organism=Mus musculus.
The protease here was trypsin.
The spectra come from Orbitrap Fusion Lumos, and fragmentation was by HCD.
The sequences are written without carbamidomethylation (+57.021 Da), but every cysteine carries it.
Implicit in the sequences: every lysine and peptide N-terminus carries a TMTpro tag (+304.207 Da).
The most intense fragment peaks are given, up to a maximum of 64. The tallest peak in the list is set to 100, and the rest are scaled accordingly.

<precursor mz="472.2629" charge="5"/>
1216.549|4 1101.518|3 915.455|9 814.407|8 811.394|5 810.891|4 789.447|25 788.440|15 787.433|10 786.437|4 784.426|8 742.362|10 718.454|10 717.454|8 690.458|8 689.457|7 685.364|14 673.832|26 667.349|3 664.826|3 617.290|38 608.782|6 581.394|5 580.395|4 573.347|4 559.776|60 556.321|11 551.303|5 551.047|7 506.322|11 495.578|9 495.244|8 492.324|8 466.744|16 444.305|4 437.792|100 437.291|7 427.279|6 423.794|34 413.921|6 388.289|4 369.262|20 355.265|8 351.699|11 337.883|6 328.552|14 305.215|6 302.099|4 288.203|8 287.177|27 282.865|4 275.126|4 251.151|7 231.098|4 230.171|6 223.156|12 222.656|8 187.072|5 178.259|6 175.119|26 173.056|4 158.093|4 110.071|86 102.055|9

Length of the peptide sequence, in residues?
Peptide length = 14 residues.

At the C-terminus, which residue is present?
Arginine, written R.

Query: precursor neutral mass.
2356.278 Da = 5 × (m/z − 1.00728).

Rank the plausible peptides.
KHHLDGETEEERIR [confident, 99%]

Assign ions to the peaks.
102.055 = immonium E | 110.071 = immonium H | 158.093 = y1-NH3 | 173.056 = internal DG | 175.119 = y1 | 187.072 = internal GE | 222.656 = y3++ | 223.156 = internal HL-CO | 231.098 = internal ET | 251.151 = internal HL | 275.126 = internal HH | 287.177 = y4++ | 288.203 = y2 | 302.099 = internal DGE | 305.215 = whole tag | 337.883 = b3+++ | 351.699 = y5++ | 369.262 = b1++ | 413.921 = b5+++ | 427.279 = y3-NH3 | 437.792 = b2++ | 444.305 = y3 | 466.744 = y7++ | 495.244 = y12+++ | 495.578 = y12+++ isotope | 506.322 = b3++ | 556.321 = y4-NH3 | 559.776 = y9++ | 573.347 = y4 | 608.782 = y10-NH3++ | 617.290 = y10++ | 664.826 = y11-H2O++ | 673.832 = y11++ | 685.364 = y5-NH3 | 742.362 = y12++ | 786.437 = precursor+++ | 810.891 = y13++ | 811.394 = y13++ isotope | 814.407 = y6-NH3 | 915.455 = y7-NH3 | 1101.518 = y9-NH3 | 1216.549 = y10-NH3

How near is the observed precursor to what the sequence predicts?
The expected m/z is 472.2622, making the error +1.6 ppm.

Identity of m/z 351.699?
The peak at m/z 351.699 belongs to y5++, i.e. the last 5 residues (EERIR), charge 2+.

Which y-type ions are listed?
y1, y2, y3, y4, y5, y7, y9, y10, y11, y12 and y13.

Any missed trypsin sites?
The enzyme failed to cut after K1 and R12, giving a count of 2.